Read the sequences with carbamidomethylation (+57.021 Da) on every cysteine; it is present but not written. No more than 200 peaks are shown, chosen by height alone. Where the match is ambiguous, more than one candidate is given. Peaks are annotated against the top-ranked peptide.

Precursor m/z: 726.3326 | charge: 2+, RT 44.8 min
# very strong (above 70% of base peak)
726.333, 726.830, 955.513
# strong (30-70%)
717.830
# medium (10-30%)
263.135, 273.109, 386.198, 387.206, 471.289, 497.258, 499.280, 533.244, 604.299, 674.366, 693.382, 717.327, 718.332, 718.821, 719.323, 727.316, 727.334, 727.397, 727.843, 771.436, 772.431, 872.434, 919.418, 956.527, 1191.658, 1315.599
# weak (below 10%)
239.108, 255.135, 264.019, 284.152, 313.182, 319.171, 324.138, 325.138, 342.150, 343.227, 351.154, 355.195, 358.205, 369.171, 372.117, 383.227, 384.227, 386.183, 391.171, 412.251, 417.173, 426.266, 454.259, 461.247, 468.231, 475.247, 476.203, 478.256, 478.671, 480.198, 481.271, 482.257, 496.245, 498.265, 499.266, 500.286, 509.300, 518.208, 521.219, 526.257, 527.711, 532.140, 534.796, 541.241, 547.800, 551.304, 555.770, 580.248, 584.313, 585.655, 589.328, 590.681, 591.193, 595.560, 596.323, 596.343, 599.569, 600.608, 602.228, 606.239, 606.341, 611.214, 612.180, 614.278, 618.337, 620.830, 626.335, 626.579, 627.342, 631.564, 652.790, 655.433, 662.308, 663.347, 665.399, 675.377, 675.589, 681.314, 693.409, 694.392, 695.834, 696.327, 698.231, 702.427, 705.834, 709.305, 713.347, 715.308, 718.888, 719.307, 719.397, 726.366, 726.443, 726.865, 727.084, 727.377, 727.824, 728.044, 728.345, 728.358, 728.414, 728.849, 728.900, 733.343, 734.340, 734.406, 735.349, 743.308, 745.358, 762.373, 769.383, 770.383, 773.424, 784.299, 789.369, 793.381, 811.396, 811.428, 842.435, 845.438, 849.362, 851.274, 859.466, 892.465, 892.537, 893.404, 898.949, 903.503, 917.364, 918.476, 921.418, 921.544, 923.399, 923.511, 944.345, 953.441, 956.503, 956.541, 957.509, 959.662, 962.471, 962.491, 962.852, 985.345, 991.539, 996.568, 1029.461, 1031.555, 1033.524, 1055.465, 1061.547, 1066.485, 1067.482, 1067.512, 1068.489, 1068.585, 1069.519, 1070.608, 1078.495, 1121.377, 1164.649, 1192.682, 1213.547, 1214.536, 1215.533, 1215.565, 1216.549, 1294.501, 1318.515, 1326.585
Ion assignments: y3 (319.171); y6 (604.299); y7 (733.343); y8 (919.418); y9 (1066.485); y10 (1213.547); b2 (239.108); b3 (386.183); b4 (533.244); b5 (719.323); y4-NH3 (417.173); precursor-H2O^2+ (717.327); precursor-NH3^2+ (717.830); precursor^2+ (726.333); precursor-NH3^2+ isotope (718.332); precursor^2+ isotope (726.830); y7 isotope (734.340); y7 2nd isotope (735.349)
Proposed peptide: HTFFWEGLDGSR
Est. probability: 70%
Measured neutral mass: 1450.651 Da

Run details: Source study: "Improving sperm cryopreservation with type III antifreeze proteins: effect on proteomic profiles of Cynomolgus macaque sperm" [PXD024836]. The sample: organism: Macaca fascicularis; material: sperm. The digesting enzyme was trypsin. Acquisition was done on timsTOF Pro.